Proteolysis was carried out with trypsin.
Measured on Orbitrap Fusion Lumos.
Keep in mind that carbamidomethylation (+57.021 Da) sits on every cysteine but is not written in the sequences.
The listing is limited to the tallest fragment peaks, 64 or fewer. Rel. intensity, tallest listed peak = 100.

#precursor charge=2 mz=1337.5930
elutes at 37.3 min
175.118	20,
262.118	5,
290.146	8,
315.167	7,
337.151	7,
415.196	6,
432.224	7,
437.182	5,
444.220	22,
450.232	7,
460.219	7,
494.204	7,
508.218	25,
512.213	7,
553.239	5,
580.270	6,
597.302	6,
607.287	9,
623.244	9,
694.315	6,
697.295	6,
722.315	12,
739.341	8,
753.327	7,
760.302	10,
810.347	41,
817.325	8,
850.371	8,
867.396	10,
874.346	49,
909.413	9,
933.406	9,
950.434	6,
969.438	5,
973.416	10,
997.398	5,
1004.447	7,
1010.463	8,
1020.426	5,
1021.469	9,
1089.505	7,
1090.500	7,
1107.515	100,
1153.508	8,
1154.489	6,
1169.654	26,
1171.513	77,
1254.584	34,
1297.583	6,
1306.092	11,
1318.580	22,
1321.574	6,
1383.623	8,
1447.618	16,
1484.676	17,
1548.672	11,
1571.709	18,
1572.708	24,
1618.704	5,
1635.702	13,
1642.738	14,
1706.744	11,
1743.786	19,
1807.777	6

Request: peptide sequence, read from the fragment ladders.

Precursor (2+) at m/z 1337.5930: neutral mass 2673.171 Da.

y-ion series, C-terminus onward, starting at 19.018 (water plus a proton):
y1 175.118: +156.100 = R
y2 290.146: +115.028 = D
y3 437.182: +147.036 = M(+15.99)
y4 508.218: +71.036 = A
y5 623.244: +115.026 = D
y6 760.302: +137.058 = H
y7 817.325: +57.023 = G
y8 874.346: +57.021 = G
y9 973.416: +99.070 = V
y11 1171.513: +198.097 = a gap that may be P + T (this step gives no order)
y12 1318.580: +147.067 = F
y13 1447.618: +129.038 = E
y14 1548.672: +101.054 = T
y15 1635.702: +87.030 = S
y16 1706.744: +71.042 = A
y17 1807.777: +101.033 = T
Step from the final y ion to the whole peptide (MH+): 866.40 = residues not identified by this step

b-ion series, N-terminus onward, starting at 1.007 (a proton):
b 315.167: +314.160 = a gap that may be K + W (this step gives no order)
b 739.341: +424.174 = residues not identified by this step
b 867.396: +128.055 = Q

What the steps support is <gap 314.160><gap 424.174>QTASTEF<gap 198.097>VGGHDAM[Oxidation]DR; they leave the rest open.

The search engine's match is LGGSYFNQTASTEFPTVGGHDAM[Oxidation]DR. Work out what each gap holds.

314.160 = LGGS (calculated 314.159)
424.174 = YFN (calculated 424.175)
198.097 = PT (calculated 198.100)
Peptide mass: 2673.177 Da (calculated).

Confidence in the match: high
Assignments:
* 175.12 = y(1)
* 290.15 = y(2)
* 437.18 = y(3)
* 508.22 = y(4)
* 623.24 = y(5)
* 760.30 = y(6)
* 817.33 = y(7)
* 874.35 = y(8)
* 973.42 = y(9)
* 1171.51 = y(11)
* 1318.58 = y(12)
* 1447.62 = y(13)
* 1548.67 = y(14)
* 1635.70 = y(15)
* 1706.74 = y(16)
* 1807.78 = y(17)
* 315.17 = b(4)
* 739.34 = b(7)
* 867.40 = b(8)
* 444.22 = y(4)-CH4SO
* 753.33 = y(7)-CH4SO
* 810.35 = y(8)-CH4SO
* 909.41 = y(9)-CH4SO
* 1010.46 = y(10)-CH4SO
* 1107.52 = y(11)-CH4SO
* 1153.51 = y(11)-H2O
* 1154.49 = y(11)-NH3
* 1254.58 = y(12)-CH4SO
* 1383.62 = y(13)-CH4SO
* 1484.68 = y(14)-CH4SO
* 1571.71 = y(15)-CH4SO
* 1642.74 = y(16)-CH4SO
* 1743.79 = y(17)-CH4SO
* 460.22 = b(5)-H2O
* 607.29 = b(6)-H2O
* 722.32 = b(7)-NH3
* 850.37 = b(8)-NH3
* 950.43 = b(9)-H2O
* 1021.47 = b(10)-H2O
* 262.12 = internal-FN
* 415.20 = internal-NQTA
* 512.21 = internal-SYFN
* 553.24 = internal-YFNQ
* 1572.71 = y(15)-CH4SO isotope